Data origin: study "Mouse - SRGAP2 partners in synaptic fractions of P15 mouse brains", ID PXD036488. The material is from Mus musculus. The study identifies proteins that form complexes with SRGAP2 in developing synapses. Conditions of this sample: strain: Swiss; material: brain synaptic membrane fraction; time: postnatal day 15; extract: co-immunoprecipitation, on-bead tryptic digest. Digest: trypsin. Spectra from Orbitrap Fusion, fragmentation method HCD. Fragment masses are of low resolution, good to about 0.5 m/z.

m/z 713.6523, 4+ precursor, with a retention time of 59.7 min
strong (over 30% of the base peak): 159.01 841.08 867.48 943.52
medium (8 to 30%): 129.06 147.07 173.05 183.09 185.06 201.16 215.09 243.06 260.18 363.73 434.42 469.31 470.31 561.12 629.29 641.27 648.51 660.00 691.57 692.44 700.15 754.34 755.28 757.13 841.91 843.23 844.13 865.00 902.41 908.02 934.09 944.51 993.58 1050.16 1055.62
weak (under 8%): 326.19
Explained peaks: y1-H2O (129.06) | y1 (147.07) | y2 (260.18) | b8^2 (434.42) | y18^3 (629.29) | b6 (641.27) | y20^3 (700.15) | b7 (754.34) | b7 isotope (755.28) | b25^3 (865.00) | b8 (867.48) | y8 (902.41) | y17^2 (908.02) | y18^2 (943.52)
Candidates, best first:
1) GSRLNIIIVAEGAIDKNGKPITSEDIK - 90%
Molecular formula: C124H215N35O41 | Theoretical neutral mass: 2850.5815 Da | Share of listed intensity explained: 37% | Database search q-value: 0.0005 | Protein match: ATP-dependent 6-phosphofructokinase, muscle type (Pfkm, P47857) | Precursor neutral mass: 2850.580 Da